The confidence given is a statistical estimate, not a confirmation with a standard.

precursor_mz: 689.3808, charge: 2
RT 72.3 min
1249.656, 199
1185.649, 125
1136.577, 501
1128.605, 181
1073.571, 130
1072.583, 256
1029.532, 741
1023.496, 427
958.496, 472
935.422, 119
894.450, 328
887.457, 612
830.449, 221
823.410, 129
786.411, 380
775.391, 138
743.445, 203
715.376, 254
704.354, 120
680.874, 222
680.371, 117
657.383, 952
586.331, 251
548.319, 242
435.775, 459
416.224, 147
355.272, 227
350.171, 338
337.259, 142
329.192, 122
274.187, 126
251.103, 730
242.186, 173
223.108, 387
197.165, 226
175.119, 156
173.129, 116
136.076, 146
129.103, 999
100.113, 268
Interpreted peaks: 175.119 y1 +R, 1023.496 y8, 1136.577 y9 +L, 1249.656 y10 +I, 242.186 b2 +KI, 355.272 b3 +L, 337.259 b3-H2O, 680.371 parent-H2O 2+, 136.076 imm. Y
Top hit: KILSNEQIYNR
Confidence in the match: probable, 90%
Modifications: none
Protein: MICOS complex subunit MIC60 (MIC60, P36112)
Order taken from the database: S4-N10

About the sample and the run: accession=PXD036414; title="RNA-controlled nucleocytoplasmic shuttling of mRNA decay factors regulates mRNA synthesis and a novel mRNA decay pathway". The biological source of the sample is Saccharomyces cerevisiae. The sample: treatment: anti-FLAG pull-down (bait Xrn1-FLAG); extract: SDS-PAGE in-gel tryptic digest. Digest: trypsin. Mass spectrometer: Q Exactive. Fragmentation method: HCD.